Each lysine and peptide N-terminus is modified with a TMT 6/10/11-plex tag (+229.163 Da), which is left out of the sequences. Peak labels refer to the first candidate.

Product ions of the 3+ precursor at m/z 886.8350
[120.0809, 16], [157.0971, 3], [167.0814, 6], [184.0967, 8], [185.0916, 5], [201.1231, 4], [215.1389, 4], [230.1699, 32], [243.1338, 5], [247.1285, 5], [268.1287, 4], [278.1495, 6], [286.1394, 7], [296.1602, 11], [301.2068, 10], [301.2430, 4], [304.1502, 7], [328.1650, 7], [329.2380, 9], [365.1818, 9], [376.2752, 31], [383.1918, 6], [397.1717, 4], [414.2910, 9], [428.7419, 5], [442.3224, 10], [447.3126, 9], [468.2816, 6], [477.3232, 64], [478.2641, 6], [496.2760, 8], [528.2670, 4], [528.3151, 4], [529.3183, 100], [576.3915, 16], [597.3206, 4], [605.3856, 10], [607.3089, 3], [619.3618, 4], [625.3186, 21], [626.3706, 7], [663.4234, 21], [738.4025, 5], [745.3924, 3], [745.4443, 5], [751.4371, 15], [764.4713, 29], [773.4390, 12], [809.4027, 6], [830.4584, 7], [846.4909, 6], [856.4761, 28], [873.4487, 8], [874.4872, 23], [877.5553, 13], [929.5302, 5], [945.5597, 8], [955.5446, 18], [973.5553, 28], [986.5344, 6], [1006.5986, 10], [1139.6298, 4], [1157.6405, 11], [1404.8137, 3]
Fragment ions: y1 376.28; y2 477.32; y3 576.39; y4 663.42; y5 764.47; y6 877.56; y7 1006.60; y11 1404.81; y12 2+ 751.44; b1 301.21; b2 414.29; b3 529.32; b4 626.37; b5 773.44; b6 874.49; b7 973.56; b9 1157.64; b6-H2O 856.48; b7-H2O 955.54; b9-H2O 1139.63; a5 745.44; a6 846.49; a7 945.56; internal PS-CO 157.10; internal PS-H2O 167.08; internal PS 185.09; internal TV 201.12; internal IT 215.14; internal LE 243.13; internal PTS-H2O 268.13; internal PPT-H2O 278.15; internal PTS 286.14; internal PPT 296.16; internal SPPT 383.19; internal PPTSL 496.28; internal PTSLE 528.27; internal PPTSLE 625.32; imm F 120.08; tag ion 230.17
Best match: ALDPFTVPSPPTSLEITSVTK
Probability correct: 99%
Alternative assignments: -
Mass error: -3.8 ppm | Intensity explained: 80% | Cleavages seen: 16 of 20 | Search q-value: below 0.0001 | Protein match: Titin (TTN, A0A5F5PKC5) | Position in protein: 26866-26886 | Protein's organism: Equus caballus | Order taken from the database: P8-S9, P11-L14

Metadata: The sample under study is from Equus caballus. Recorded for this sample: strain: Thoroughbred; material: gluteus medius muscle; mixed groups: 5 RER-susceptible and 5 control horses in one TMT11 multiplex. Proteins were cut into peptides with trypsin. Acquired on Q Exactive HF.